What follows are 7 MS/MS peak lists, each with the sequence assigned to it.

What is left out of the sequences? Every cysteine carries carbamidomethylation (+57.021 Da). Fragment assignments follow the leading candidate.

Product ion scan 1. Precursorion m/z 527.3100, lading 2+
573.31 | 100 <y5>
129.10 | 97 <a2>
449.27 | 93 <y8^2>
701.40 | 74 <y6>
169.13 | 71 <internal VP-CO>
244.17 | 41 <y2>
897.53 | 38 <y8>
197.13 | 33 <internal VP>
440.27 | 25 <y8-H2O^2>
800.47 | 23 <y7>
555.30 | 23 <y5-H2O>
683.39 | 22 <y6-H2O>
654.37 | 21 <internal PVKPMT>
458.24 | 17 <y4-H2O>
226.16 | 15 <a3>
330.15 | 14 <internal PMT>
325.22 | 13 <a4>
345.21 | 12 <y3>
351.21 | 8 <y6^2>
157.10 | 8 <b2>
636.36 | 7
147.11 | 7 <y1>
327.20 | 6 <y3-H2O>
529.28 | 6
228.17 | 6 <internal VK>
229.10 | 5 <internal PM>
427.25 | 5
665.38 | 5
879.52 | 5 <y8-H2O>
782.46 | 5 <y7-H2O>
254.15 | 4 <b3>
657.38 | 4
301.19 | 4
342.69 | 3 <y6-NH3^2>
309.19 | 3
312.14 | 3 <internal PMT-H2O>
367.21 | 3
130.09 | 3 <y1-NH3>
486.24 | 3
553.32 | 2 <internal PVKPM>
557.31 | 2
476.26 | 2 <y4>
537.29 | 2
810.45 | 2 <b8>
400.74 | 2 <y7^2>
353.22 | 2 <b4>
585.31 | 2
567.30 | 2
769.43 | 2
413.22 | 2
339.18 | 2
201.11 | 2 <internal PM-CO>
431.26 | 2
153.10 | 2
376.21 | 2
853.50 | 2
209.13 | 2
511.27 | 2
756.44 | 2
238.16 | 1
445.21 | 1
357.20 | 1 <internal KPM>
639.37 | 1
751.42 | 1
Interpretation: GVPVKPMTPK
Estimated confidence: 99%
Modified residues: none | Molecular formula: C48H84N12O12S | Taxon: Homo sapiens | Residues whose order the peaks leave open: G1-V2

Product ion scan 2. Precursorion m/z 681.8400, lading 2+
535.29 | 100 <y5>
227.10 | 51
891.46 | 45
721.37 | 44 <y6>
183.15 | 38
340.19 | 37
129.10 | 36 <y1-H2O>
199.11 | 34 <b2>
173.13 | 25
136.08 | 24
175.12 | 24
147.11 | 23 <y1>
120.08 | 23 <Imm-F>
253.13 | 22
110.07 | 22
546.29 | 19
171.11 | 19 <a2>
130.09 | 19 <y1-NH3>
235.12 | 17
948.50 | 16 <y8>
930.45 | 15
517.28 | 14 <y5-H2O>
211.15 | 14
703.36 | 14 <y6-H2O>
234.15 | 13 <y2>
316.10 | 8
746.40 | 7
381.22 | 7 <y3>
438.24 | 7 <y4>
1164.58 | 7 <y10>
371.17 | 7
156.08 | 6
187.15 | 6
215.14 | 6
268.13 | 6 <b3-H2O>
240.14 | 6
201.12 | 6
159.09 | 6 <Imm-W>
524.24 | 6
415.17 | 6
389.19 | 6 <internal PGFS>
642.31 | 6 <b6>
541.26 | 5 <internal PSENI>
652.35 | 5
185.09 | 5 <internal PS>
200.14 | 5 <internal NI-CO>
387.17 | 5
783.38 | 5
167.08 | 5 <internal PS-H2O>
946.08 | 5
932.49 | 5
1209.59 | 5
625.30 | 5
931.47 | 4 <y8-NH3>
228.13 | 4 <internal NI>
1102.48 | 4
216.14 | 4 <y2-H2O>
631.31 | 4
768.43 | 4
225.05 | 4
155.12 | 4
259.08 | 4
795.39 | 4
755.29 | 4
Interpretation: TPSENIWPGFSK
Estimated confidence: 99%
Modified residues: none | Molecular formula: C63H91N15O19 | Taxon: Homo sapiens | Residues whose order the peaks leave open: T1-P2, S3-E4, N5-I6

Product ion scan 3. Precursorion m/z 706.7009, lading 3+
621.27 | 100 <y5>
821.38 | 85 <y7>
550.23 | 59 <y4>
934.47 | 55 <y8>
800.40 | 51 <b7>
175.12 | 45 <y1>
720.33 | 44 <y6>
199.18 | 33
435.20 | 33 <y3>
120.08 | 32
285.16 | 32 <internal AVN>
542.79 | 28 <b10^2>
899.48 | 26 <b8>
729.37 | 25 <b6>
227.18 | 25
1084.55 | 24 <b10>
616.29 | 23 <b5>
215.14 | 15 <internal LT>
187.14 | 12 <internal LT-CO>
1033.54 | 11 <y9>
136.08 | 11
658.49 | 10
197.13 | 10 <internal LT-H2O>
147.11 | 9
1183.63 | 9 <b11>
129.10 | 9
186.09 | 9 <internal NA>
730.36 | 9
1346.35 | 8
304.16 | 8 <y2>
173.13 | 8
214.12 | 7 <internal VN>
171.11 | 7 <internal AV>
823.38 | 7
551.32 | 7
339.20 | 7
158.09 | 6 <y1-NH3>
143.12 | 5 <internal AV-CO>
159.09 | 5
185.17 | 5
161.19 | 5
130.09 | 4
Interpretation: RQMAEIAVNAVLTVADMER with an M+1 precursor
Estimated confidence: 90%
Modified residues: none | Molecular formula: C88H153N27O29S2 | Taxon: Homo sapiens | Residues whose order the peaks leave open: R1-E5, N9-A10

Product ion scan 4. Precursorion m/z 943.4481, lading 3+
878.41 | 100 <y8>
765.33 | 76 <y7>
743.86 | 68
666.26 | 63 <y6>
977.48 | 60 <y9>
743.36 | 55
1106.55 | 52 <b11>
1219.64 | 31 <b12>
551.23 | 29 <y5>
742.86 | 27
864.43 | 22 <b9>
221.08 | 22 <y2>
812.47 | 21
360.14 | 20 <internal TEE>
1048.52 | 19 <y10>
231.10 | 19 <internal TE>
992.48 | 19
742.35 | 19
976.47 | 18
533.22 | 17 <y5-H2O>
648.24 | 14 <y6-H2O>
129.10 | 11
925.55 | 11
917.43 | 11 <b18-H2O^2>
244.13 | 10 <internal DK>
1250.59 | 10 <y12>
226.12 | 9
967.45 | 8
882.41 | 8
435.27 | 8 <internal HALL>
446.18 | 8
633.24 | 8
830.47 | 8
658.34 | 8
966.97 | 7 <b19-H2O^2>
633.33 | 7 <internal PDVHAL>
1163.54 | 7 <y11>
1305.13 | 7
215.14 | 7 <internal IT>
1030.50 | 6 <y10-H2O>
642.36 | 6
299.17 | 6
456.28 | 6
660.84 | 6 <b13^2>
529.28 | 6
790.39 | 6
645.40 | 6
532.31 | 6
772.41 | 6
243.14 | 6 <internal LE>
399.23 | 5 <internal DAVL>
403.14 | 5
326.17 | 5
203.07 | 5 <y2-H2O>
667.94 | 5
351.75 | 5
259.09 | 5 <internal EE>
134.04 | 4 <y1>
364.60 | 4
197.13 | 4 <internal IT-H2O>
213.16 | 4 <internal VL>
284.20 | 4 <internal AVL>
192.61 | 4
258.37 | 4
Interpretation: GSSPDVHALLEITEESDAVLVDKSDSD
Estimated confidence: 99%
Modified residues: none | Molecular formula: C118H190N30O50 | Taxon: Homo sapiens | Residues whose order the peaks leave open: G1-L9, L10-E11, K23-D25

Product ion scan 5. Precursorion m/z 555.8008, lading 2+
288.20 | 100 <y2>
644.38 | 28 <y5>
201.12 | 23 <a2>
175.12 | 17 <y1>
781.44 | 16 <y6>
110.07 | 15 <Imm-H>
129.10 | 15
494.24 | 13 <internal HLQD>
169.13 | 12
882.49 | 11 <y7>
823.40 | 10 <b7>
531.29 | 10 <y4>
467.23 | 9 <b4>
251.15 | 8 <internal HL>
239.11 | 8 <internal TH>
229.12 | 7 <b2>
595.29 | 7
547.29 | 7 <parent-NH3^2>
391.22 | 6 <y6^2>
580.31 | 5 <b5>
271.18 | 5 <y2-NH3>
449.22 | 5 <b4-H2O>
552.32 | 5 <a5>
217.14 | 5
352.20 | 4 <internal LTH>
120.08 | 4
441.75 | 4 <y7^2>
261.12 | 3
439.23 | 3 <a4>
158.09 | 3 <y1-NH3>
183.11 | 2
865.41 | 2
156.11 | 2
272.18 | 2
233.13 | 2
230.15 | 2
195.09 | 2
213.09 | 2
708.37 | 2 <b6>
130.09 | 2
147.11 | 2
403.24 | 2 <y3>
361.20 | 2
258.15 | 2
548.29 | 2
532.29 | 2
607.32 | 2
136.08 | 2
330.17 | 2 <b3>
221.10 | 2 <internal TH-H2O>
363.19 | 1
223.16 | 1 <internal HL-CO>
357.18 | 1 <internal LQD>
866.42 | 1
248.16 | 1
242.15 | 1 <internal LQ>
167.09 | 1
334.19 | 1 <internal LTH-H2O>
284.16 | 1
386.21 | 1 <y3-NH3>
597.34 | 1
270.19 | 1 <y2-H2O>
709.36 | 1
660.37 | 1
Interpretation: DLTHLQDLR
Estimated confidence: 99%
Modified residues: none | Molecular formula: C47H79N15O16 | Taxon: Homo sapiens | Residues whose order the peaks leave open: D1-L2

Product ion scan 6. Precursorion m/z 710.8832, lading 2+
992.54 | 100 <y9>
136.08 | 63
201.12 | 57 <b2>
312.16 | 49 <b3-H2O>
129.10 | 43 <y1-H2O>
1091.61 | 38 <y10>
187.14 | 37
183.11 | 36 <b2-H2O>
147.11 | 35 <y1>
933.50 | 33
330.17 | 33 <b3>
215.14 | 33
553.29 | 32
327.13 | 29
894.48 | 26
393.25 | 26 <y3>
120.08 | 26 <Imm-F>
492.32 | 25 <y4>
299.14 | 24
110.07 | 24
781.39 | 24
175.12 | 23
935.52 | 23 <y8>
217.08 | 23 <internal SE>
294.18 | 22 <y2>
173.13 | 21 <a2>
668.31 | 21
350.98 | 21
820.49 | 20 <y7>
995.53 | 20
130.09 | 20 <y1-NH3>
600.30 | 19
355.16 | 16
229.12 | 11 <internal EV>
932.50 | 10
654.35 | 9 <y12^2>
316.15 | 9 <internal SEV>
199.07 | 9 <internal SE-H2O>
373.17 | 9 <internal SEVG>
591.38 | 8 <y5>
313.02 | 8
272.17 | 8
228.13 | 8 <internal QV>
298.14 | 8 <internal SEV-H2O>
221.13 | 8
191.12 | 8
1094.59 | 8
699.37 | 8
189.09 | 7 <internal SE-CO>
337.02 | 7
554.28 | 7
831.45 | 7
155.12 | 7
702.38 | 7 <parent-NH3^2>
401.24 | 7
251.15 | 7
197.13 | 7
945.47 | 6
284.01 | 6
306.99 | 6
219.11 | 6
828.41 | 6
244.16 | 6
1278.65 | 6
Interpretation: LSEVGDTQVVVFK
Estimated confidence: 99%
Modified residues: none | Molecular formula: C64H105N15O21 | Taxon: Homo sapiens | Residues whose order the peaks leave open: T7-Q8

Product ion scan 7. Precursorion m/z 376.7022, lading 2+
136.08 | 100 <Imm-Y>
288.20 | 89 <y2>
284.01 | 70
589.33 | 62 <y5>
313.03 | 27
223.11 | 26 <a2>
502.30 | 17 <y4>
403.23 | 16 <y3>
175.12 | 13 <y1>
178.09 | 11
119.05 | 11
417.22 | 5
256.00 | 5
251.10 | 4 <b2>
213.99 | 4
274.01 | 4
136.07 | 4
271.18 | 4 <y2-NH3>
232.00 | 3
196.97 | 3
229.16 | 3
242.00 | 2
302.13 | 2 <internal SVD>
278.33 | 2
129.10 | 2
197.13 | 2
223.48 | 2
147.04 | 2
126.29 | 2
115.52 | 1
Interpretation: YSVDLR
Estimated confidence: 99%
Modified residues: none | Molecular formula: C33H53N9O11 | Taxon: Homo sapiens | Residues whose order the peaks leave open: none

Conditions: The analysed material came from Homo sapiens. Fragmented using HCD.